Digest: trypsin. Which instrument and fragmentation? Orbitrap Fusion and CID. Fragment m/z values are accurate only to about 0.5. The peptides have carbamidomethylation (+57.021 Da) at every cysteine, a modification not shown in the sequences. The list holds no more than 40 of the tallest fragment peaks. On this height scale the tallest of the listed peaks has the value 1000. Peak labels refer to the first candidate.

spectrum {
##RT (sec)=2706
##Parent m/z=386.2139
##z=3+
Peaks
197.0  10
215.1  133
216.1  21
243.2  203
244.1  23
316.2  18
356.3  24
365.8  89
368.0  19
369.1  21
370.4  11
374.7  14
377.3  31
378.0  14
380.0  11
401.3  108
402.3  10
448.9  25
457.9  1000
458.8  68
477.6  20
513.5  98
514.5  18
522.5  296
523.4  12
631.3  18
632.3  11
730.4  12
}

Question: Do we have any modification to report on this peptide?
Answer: No, there is none to report.

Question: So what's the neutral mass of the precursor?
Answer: 1155.620 Da, where the mass equals 3 times (m/z − 1.00728).

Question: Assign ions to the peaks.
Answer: 631.3 y5 | 730.4 y6 | 365.8 y6++ | 401.3 y7++ | 457.9 y8++ | 522.5 y9++ | 243.2 b2 | 356.3 b3 | 448.9 y8-H2O++ | 513.5 y9-H2O++ | 215.1 a2

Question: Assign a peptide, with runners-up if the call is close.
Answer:
1. IELAVGDHFR [high, 99%]